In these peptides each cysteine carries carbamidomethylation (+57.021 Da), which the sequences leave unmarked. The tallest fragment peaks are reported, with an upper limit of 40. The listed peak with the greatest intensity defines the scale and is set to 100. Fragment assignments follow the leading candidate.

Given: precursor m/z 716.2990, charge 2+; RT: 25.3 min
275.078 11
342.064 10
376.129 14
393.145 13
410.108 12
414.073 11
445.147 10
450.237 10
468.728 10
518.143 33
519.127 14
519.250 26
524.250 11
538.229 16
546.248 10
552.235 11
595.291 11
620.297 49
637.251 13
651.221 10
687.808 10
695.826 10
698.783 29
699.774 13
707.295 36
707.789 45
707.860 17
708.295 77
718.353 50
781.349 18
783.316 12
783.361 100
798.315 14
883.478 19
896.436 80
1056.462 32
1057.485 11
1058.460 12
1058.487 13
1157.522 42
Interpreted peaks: 519.250 y4, 620.297 y5 +T, 783.361 y6 +Y, 896.436 y7 +I, 1056.462 y8 +C, 1157.522 y9 +T, 275.078 b2 +CN, 376.129 b3 +T, 518.143 b4-H2O, 519.127 b4-NH3, 707.295 precursor-H2O 2+, 707.789 precursor-NH3 2+, 538.229 internal-TCIY, 708.295 precursor-NH3 2+ 13C
Best match: CNTCIYTEGWK, 99%
Mods: only the fixed ones
Elemental formula: C61H90N16O20S2
Theoretical neutral mass: 1430.5959 Da
Matched intensity: 61%
Backbone bonds with an ion: 6 of 10
Order taken from the database: C1-N2, E8-K11

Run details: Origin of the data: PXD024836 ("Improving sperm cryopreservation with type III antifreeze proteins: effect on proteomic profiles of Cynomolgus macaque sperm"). Sample conditions: organism: Macaca fascicularis; material: sperm. The peptides result from digestion with trypsin. Which instrument? timsTOF Pro.